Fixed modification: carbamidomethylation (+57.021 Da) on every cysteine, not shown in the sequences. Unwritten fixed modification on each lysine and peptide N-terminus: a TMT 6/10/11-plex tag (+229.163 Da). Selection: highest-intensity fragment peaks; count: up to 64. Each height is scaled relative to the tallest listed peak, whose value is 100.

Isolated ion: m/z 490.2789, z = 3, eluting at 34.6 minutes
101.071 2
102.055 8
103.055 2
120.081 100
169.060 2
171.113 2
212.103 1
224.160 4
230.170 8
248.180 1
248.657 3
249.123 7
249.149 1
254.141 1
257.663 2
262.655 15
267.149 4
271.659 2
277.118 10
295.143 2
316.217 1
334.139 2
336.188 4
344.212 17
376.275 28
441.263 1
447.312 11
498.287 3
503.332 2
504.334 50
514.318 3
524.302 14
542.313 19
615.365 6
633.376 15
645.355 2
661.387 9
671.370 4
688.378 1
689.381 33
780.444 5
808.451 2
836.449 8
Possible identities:
1. NPTFFEGAK: 0.99
Molecular formula: C63[13C]8H107N13[15N]2O18; Calculated monoisotopic mass: 1467.8128 Da; Precursor error: +1.4 ppm; Matched intensity: 89%; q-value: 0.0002; Neutral mass: 1467.815 Da
Assignments: y1 (376.275) | y2 (447.312) | y2 2+ (224.160) | y3 (504.334) | y4 (633.376) | y5 (780.444) | b1 (344.212) | b2 (441.263) | b3 (542.313) | b4 (689.381) | b5 (836.449) | y4-H2O (615.365) | b3-H2O (524.302) | b4-H2O (671.370) | a1 (316.217) | a3 (514.318) | a4 (661.387) | a5 (808.451) | int TF (249.123) | int FF-CO (267.149) | int FE (277.118) | int FF (295.143) | int FEG (334.139) | immonium E (102.055) | immonium F (120.081) | whole tag (230.170)

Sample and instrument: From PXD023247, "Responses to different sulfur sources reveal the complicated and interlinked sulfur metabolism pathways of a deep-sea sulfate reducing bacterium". The sample analysed here came from Oceanidesulfovibrio marinus. Recorded for this sample: run type: fraction series; strain: CS1; material: cells. Proteins were proteolysed with trypsin. Peptides were fragmented with HCD and the spectra were recorded on Q Exactive Plus.